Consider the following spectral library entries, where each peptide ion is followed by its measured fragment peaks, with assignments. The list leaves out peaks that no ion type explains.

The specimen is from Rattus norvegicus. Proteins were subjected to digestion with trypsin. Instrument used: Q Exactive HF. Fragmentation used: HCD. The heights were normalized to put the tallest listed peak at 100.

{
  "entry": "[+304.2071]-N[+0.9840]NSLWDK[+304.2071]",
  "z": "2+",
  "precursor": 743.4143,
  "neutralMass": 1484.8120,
  "ms2": {"420.2418": [100, "b1"], "451.3204": [70, "y1"], "305.2146": [46, "whole tag"], "566.3478": [24, "y2"], "752.4276": [20, "y3"], "621.3168": [19, "b3"], "734.4015": [16, "b4"], "534.2855": [16, "b2"], "706.4066": [16, "a4"], "1066.5864": [11, "y6"], "1035.5082": [10, "b6"], "159.0920": [8, "immonium W"], "593.3221": [7, "a3"], "892.4871": [6, "a5"], "952.5440": [6, "y5"], "920.4828": [6, "b5"], "865.5112": [5, "y4"], "315.1661": [5, "internal NSL"], "603.3064": [5, "b3-H2O"], "716.3901": [4, "b4-H2O"], "506.2903": [3, "a2"]}
}
Confidence: very strong

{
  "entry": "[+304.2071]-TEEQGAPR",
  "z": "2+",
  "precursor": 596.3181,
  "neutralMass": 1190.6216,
  "ms2": {"255.1450": [100, "y2-NH3"], "175.1190": [65, "y1"], "272.1716": [51, "y2"], "528.2889": [50, "y5"], "535.3046": [35, "b2"], "849.4259": [31, "b5"], "657.3318": [30, "y6"], "158.0926": [29, "y1-NH3"], "664.3477": [26, "b3"], "406.2618": [19, "b1"], "792.4048": [15, "b4"], "400.2298": [15, "y4"], "305.2143": [13, "whole tag"], "920.4627": [10, "b6"], "511.2625": [10, "y5-NH3"], "892.4684": [9, "a6"], "636.3510": [9, "a3"], "241.0819": [9, "internal EE-H2O"], "343.2089": [9, "y3"], "259.0923": [8, "internal EE"], "240.0979": [8, "internal EQ-H2O"], "786.3719": [7, "y7"], "258.1086": [7, "internal EQ"], "186.0875": [7, "internal QG"], "639.3194": [6, "y6-H2O"], "517.2934": [6, "b2-H2O"], "257.1245": [6, "internal QGA"], "231.0976": [6, "internal EE-CO"], "383.2041": [6, "y4-NH3"], "226.1186": [5, "internal GAP"]}
}
Confidence: very strong

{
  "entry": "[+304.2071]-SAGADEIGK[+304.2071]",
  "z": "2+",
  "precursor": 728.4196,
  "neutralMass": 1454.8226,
  "ms2": {"451.3203": [100, "y1"], "305.2144": [91, "whole tag"], "835.4127": [65, "b6"], "508.3425": [57, "y2"], "706.3704": [55, "b5"], "392.2467": [38, "b1"], "621.4256": [24, "y3"], "520.3059": [20, "b3"], "463.2841": [17, "b2"], "750.4678": [16, "y4"], "948.4949": [13, "b7"], "364.2520": [11, "a1"], "591.3425": [11, "b4"], "920.5015": [10, "a7"], "993.5547": [9, "y7"], "563.3479": [9, "a4"], "1064.5914": [8, "y8"], "936.5314": [8, "y6"], "244.0935": [7, "internal GAD"]}
}
Confidence: very strong

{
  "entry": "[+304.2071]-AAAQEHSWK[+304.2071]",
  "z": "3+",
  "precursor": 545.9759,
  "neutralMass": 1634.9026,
  "ms2": {"447.2889": [100, "b2"], "451.3202": [84, "y1"], "518.3264": [83, "b3"], "646.3849": [71, "b4"], "775.4278": [66, "b5"], "376.2517": [65, "b1"], "724.4320": [46, "y3"], "637.4019": [37, "y2"], "305.2145": [37, "whole tag"], "225.0984": [19, "internal HS"], "267.1089": [18, "internal EH"], "618.3904": [18, "a4"], "456.7471": [17, "b6(2+)"], "747.4333": [17, "a5"], "348.2565": [14, "a1"], "490.3317": [14, "a3"], "249.0985": [14, "internal EH-H2O"], "491.2579": [10, "b7-H2O(2+)"], "419.2937": [8, "a2"], "240.0980": [6, "internal QE-H2O"], "258.1085": [6, "internal QE"], "500.2628": [6, "b7(2+)"], "239.1140": [6, "internal EH-CO"], "861.4907": [6, "y4"], "143.0819": [6, "internal AA"], "200.1032": [6, "internal AQ"], "207.0878": [5, "internal HS-H2O"], "422.2435": [5, "y4-H2O(2+)"], "197.1035": [4, "internal HS-CO"]}
}
Confidence: very strong

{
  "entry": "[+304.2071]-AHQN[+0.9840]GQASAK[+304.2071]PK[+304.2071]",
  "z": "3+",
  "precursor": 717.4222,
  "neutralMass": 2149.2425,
  "ms2": {"548.3729": [100, "y2"], "376.2516": [55, "b1"], "305.2145": [48, "whole tag"], "756.3965": [39, "b4"], "513.3109": [37, "b2"], "451.3203": [20, "y1"], "485.3151": [20, "a2"], "348.2564": [18, "a1"], "641.3703": [18, "b3"], "266.1249": [10, "internal HQ"], "941.4760": [9, "b6"], "613.3734": [8, "a3"], "381.1516": [7, "internal HQN[+0.9840]"], "697.9343": [7, "y8(2+)"], "1142.5798": [6, "a9"], "471.2422": [5, "b6(2+)"], "813.4152": [5, "b5"], "530.3620": [5, "y2-H2O"], "605.3935": [5, "y6(2+)"], "755.4487": [5, "y9(2+)"], "1012.5112": [5, "b7"], "378.7016": [5, "b4(2+)"], "801.9420": [5, "b10(2+)"], "591.3791": [5, "internal SAK[+304.2071]"], "526.3594": [5, "y4(2+)"], "301.1145": [4, "internal QN[+0.9840]G"], "1170.5845": [4, "b9"], "321.1884": [4, "b3(2+)"]}
}
Confidence: very strong

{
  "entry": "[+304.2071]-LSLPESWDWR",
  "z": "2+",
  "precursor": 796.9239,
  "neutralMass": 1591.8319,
  "ms2": {"361.1978": [100, "y2"], "175.1190": [22, "y1"], "505.3304": [17, "b2"], "159.0918": [16, "immonium W"], "418.2983": [14, "b1"], "344.1716": [12, "y2-NH3"], "305.2143": [11, "whole tag"], "618.4146": [10, "b3"], "390.3035": [8, "a1"], "615.2409": [8, "internal PESWD"], "227.1026": [7, "internal PE"], "749.3366": [7, "y5"], "975.4319": [6, "y7"], "314.1344": [5, "internal PES"], "590.4199": [5, "a3"], "158.0925": [4, "y1-NH3"], "487.3197": [4, "b2-H2O"], "600.4045": [4, "b3-H2O"], "274.1185": [4, "internal SW"], "199.1078": [3, "internal PE-CO"], "1175.5477": [3, "y9"], "302.1133": [3, "internal WD"], "389.1452": [3, "internal SWD"], "459.1986": [3, "y3-NH3"], "296.1239": [2, "internal PES-H2O"], "844.5099": [2, "b5"], "157.1086": [2, "y1-H2O"], "477.3359": [2, "a2"], "958.4058": [2, "y7-NH3"], "343.1876": [2, "y2-H2O"], "1232.6459": [1, "b8"], "476.2252": [1, "y3"], "1088.5133": [1, "y8"], "662.3052": [1, "y4"]}
}
Confidence: very strong